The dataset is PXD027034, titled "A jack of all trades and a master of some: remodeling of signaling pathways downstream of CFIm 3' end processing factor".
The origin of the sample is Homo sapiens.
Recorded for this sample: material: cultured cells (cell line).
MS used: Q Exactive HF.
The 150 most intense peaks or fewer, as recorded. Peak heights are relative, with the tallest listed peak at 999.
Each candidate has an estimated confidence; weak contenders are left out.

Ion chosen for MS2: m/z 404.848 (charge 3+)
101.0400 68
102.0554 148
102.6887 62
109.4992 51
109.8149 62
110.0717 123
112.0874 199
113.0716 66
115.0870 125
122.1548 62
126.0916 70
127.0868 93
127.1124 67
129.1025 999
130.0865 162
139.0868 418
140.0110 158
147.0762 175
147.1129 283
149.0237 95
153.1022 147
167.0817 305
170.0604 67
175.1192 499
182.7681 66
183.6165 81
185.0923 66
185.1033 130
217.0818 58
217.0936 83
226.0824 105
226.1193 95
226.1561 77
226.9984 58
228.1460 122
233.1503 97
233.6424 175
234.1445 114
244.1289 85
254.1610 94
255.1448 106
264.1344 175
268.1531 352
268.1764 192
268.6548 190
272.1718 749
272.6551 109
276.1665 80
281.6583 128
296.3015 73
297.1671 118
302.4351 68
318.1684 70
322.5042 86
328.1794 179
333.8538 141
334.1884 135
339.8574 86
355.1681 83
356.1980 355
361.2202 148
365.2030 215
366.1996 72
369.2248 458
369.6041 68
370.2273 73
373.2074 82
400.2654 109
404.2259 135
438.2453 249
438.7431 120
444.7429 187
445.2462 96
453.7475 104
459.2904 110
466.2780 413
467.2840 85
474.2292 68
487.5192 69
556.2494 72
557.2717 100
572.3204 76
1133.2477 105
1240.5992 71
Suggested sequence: unassigned
Observed mass: 1211.522 Da